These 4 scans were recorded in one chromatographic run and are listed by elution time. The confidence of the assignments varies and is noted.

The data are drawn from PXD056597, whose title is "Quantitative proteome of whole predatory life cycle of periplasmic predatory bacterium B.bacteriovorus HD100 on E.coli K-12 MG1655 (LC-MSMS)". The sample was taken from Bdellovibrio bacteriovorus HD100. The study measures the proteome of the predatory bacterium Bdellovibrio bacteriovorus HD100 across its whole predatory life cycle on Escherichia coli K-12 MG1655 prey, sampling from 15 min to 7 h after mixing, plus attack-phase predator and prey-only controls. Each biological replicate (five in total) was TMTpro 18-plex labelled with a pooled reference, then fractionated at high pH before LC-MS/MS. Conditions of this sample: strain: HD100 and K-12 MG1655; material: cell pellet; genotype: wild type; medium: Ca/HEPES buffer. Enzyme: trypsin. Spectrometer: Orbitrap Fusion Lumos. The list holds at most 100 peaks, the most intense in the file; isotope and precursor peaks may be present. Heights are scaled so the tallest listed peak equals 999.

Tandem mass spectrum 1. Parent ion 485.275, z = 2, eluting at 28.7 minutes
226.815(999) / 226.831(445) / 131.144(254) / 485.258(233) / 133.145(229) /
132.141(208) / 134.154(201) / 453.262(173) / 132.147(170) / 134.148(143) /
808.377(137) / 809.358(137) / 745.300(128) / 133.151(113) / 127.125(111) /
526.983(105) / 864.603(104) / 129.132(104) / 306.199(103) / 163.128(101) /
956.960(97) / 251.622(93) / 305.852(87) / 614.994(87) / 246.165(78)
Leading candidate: no peptide assigned
Observed mass: 968.535 Da

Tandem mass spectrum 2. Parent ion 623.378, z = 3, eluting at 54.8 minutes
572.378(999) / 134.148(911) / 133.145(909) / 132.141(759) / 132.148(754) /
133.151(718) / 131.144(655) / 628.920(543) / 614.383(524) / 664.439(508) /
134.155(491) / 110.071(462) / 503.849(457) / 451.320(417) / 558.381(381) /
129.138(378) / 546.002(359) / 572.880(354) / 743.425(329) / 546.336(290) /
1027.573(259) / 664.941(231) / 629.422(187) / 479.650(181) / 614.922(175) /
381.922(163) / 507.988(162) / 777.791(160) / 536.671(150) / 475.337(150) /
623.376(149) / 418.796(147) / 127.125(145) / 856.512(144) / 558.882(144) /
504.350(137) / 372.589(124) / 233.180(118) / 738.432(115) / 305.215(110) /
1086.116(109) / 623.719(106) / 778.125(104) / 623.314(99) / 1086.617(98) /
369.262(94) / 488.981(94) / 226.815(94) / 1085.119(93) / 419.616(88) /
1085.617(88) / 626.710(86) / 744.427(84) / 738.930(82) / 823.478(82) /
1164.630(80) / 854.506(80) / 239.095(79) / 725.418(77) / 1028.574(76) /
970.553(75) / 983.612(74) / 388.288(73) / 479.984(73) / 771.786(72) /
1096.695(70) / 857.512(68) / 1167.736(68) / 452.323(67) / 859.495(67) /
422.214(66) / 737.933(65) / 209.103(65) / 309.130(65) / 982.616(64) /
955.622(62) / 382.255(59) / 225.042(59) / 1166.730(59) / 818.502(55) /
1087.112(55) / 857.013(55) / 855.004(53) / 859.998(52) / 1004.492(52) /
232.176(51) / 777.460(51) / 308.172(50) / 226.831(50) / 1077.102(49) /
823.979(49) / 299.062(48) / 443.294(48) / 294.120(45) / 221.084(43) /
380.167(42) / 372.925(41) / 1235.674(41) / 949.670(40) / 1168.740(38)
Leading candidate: unknown
Observed mass: 1867.112 Da
Several fragments fit a peptide of similar m/z: (tmtpro)-K(tmtpro)VIGHLAHGNLEYK(tmtpro), charge 4, m/z 623.63; its peaks: 451.320: y1, 614.383: y2, 743.425: y3, 856.512: y4, 949.670: b3, 970.553: y5, 1027.573: y6, 1164.630: y7, 1235.674: y8

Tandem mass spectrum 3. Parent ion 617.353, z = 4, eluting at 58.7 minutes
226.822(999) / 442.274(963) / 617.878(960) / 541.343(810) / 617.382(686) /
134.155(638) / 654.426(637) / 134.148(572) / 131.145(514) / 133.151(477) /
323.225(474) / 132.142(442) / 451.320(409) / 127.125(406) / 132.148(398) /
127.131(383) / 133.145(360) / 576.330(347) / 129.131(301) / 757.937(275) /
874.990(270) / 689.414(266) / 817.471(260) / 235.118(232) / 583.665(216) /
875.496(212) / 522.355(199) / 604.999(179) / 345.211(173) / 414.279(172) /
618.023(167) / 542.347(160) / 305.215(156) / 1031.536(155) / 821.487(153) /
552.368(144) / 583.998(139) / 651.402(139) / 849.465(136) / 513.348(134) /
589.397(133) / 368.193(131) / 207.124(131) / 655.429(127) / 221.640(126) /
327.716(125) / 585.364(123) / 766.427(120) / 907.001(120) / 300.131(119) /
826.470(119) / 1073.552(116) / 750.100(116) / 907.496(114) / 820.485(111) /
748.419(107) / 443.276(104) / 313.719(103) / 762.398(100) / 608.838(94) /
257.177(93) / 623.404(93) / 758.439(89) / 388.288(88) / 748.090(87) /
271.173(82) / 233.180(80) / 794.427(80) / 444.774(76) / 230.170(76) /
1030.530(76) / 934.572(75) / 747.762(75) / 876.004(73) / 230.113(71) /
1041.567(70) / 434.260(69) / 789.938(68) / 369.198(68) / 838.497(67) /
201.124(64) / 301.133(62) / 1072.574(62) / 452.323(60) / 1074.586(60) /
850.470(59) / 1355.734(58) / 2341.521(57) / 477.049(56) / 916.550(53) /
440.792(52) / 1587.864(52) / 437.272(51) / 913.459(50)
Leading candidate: (tmtpro)-HLVLAAMESEFAELVAK(tmtpro)
Confidence: low, 50%
Observed mass: 2465.383 Da
Marked peaks: 442.274: b1, 134.155: reporter ion, 654.426: b3, 134.148: reporter ion, 131.145: reporter ion, 133.151: reporter ion, 132.142: reporter ion, 451.320: y1, 127.125: reporter ion, 132.148: reporter ion, 127.131: reporter ion, 133.145: reporter ion, 576.330: b8-18^2+, 129.131: reporter ion, 522.355: y2, 414.279: a1, 305.215: intact tag, 655.429: b3 iso1, 221.640: b1^2+, 327.716: b3^2+, 443.276: b1 iso1, 452.323: y1 iso1

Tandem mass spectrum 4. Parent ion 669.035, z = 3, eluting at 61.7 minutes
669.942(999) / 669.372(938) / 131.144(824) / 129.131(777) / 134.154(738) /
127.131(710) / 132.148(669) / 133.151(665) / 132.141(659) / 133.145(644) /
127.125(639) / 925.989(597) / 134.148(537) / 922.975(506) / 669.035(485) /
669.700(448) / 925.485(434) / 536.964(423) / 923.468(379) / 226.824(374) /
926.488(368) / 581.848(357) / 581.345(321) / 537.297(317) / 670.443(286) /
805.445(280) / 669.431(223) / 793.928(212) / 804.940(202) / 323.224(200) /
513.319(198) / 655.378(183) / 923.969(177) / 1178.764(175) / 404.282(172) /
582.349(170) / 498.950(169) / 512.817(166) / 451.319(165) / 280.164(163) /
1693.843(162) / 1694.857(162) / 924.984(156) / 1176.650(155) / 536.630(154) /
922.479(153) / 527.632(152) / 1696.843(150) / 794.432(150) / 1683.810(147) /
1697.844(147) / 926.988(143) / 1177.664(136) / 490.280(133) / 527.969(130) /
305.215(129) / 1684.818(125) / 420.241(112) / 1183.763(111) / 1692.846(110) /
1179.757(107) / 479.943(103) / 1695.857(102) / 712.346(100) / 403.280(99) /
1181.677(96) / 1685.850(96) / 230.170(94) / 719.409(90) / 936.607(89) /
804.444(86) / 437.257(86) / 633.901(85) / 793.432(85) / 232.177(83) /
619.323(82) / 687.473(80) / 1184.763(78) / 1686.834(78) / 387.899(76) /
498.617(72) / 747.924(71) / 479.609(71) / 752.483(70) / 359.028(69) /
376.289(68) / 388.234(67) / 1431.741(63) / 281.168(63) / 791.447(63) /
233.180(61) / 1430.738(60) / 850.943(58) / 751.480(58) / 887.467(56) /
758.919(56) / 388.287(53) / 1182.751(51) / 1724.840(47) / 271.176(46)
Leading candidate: (tmtpro)-DYEIK(tmtpro)EEAMIR
Confidence: fairly high, 85%
Formula: C76[13C]14H147N17[15N]4O27S | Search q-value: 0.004 | Organism: Bdellovibrio bacteriovorus | Observed mass: 2004.083 Da | Order taken from the database: Y2-E3, I4-E6, M9-R11
Marked peaks: 669.372: parent^3+ iso1, 131.144: reporter ion, 129.131: reporter ion, 134.154: reporter ion, 127.131: reporter ion, 132.148: reporter ion, 133.151: reporter ion, 132.141: reporter ion, 133.145: reporter ion, 127.125: reporter ion, 134.148: reporter ion, 669.035: parent^3+, 793.928: b8^2+, 794.432: b8^2+ iso1, 490.280: y4, 305.215: intact tag, 420.241: b1, 712.346: b3, 793.432: y10^2+, 619.323: y5, 850.943: b9-17^2+, 271.176: y2-17